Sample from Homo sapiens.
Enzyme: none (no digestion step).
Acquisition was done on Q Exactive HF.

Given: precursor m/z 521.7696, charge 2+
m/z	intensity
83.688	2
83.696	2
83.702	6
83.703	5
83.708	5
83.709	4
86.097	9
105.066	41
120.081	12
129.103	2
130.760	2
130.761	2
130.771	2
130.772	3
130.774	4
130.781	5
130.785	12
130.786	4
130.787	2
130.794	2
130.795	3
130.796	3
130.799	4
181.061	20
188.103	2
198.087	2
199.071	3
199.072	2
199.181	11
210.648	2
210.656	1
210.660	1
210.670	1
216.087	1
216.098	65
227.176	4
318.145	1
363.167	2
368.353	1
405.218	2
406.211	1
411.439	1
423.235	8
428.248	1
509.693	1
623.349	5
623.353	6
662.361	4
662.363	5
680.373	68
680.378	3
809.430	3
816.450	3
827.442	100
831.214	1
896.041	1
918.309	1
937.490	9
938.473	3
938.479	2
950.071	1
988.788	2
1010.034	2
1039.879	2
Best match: SQFGTVTRF - confident
Chemical formula: C47H71N13O14
Monoisotopic mass: 1041.5243 Da
Explained intensity: 58%
Protein match: MKI67 FHA domain-interacting nucleolar phosphoprotein (NIFK, Q9BYG3)
Protein positions: 66-74
Order not fixed by the main ion series: S1-Q2, T5-V6, T7-F9
Ions assigned:
83.688	2	none
83.696	2	none
83.702	6	none
83.703	5	none
83.708	5	none
83.709	4	none
86.097	9	none
105.066	41	none
120.081	12	immonium F
129.103	2	none
130.760	2	none
130.761	2	none
130.771	2	none
130.772	3	none
130.774	4	none
130.781	5	none
130.785	12	none
130.786	4	none
130.787	2	none
130.794	2	none
130.795	3	none
130.796	3	none
130.799	4	none
181.061	20	none
188.103	2	a2
198.087	2	b2-H2O
199.071	3	b2-NH3
199.072	2	none
199.181	11	none
210.648	2	none
210.656	1	none
210.660	1	none
210.670	1	none
216.087	1	none
216.098	65	b2
227.176	4	none
318.145	1	none
363.167	2	b3
368.353	1	none
405.218	2	none
406.211	1	y3-NH3
411.439	1	none
423.235	8	y3
428.248	1	none
509.693	1	none
623.349	5	y5
623.353	6	none
662.361	4	y6-H2O
662.363	5	none
680.373	68	y6
680.378	3	none
809.430	3	y7-H2O
816.450	3	none
827.442	100	y7
831.214	1	none
896.041	1	none
918.309	1	none
937.490	9	y8-H2O
938.473	3	y8-NH3
938.479	2	none
950.071	1	none
988.788	2	none
1010.034	2	none
1039.879	2	none